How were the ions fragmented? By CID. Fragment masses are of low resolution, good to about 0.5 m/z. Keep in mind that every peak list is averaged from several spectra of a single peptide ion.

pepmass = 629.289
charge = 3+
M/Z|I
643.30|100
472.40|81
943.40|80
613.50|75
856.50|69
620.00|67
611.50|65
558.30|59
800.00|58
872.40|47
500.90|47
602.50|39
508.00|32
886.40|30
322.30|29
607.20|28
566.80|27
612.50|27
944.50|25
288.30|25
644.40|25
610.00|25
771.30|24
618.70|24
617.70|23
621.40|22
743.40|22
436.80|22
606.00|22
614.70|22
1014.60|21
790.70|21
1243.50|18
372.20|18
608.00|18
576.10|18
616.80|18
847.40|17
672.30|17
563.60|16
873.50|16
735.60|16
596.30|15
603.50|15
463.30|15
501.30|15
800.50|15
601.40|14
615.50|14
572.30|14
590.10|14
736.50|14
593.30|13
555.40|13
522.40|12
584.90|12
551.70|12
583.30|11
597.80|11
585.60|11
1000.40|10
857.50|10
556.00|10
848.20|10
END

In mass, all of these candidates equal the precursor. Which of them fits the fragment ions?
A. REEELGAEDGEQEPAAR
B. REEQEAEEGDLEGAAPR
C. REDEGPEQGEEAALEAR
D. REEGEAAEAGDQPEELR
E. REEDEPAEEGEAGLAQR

Answer: D (REEGEAAEAGDQPEELR).

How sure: almost certain
What each peak is:
288.30  y2
322.30  y5^2
372.20  b7^2
436.80  b8^2
463.30  b9-H2O^2 or y8-H2O^2
472.40  y8^2 or b9^2
500.90  b10^2
508.00  y9^2
558.30  b11^2
572.30  y10^2
583.30  b5-H2O
643.30  y5
644.40  y5 iso1
672.30  b6
743.40  b7
771.30  y6
800.00  b15^2
847.40  b16-H2O^2
856.50  b16^2
872.40  b8
873.50  b8 iso1
886.40  y7
943.40  y8 or b9
1000.40  b10
1014.60  y9
1243.50  b12